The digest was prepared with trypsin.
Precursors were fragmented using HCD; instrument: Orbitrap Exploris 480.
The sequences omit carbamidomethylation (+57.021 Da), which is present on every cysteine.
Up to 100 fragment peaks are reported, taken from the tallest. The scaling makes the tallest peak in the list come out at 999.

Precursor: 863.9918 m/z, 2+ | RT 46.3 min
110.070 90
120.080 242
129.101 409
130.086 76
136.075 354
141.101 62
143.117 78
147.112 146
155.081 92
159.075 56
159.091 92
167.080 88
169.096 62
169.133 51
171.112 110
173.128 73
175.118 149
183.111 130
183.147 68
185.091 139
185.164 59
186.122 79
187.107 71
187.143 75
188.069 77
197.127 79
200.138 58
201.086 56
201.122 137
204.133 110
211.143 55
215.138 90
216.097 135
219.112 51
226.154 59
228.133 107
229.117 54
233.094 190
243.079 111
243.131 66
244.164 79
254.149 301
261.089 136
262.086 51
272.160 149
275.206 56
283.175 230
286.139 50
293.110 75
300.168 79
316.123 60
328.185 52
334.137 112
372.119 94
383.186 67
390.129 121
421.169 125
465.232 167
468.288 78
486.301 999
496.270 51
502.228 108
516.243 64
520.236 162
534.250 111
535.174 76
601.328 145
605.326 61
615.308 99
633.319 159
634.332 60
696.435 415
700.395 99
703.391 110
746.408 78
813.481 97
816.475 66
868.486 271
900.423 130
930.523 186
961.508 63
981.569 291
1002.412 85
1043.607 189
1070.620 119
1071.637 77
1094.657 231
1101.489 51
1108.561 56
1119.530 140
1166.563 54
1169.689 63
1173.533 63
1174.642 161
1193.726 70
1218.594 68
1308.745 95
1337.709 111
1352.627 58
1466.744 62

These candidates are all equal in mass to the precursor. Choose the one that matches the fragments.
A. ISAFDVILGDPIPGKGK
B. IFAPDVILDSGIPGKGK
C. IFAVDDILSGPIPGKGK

Answer: A (ISAFDVILGDPIPGKGK). Looking at matched b and y ions, we get 14 for A, 3 for B and 4 for C.

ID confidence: confident, 99%
Ion assignments:
147.112	y1
204.133	y2
486.301	y5
696.435	y7
868.486	y9
981.569	y10
1094.657	y11
1193.726	y12
1308.745	y13
201.122	b2
272.160	b3
534.250	b5
633.319	b6
746.408	b7
129.101	y1-18
130.086	y1-17
186.122	y2-18
187.107	y2-17
183.111	b2-18
254.149	b3-18
516.243	b5-18
615.308	b6-18
173.128	a2
244.164	a3
605.326	a6
283.175	int(PGK)
286.139	int(LGD)
328.185	int(DVI)
334.137	int(AFD)
421.169	int(SAFD)
120.080	Imm-F